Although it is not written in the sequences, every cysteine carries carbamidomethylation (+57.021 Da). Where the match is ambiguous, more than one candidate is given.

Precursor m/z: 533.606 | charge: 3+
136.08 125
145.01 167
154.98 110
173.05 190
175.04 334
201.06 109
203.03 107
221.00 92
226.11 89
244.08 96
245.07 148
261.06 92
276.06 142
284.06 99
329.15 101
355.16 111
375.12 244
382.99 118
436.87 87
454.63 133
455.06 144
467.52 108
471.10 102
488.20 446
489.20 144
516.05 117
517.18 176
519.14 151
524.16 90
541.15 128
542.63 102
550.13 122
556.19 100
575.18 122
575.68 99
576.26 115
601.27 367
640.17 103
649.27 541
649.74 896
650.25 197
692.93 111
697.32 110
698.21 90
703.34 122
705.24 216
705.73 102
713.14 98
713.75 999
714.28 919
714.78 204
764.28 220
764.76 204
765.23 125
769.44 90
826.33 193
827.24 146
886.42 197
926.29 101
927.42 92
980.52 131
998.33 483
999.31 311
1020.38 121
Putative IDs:
1) ATEFIEIGDIIAER with a sodium ion in place of a proton (+21.982 Da); the site is not settled, strong
Organism: Trichodesmium erythraeum
Matched peaks:
* 713.75 = y12^2+
* 649.74 = y11^2+
* 998.33 = b9
* 488.20 = y4
* 601.27 = y5
* 175.04 = y1
* 999.31 = b9 isotope
* 375.12 = y3
* 764.28 = y13^2+
* 886.42 = y8
* 826.33 = b7
* 173.05 = b2
* 145.01 = a2
* 519.14 = y9^2+
* 489.20 = y4 isotope
* 1020.38 = y9-NH3
* 154.98 = b2-H2O
* 556.19 = b10^2+
* 284.06 = b3-H2O
* 575.68 = y10^2+

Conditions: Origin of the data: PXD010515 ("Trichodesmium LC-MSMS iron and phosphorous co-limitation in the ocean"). Derived from Trichodesmium erythraeum IMS101. Conditions of this sample: strain: IMS101. The peptides come from proteins digested with trypsin. Recorded on Orbitrap Fusion. Fragment m/z values are accurate only to about 0.5.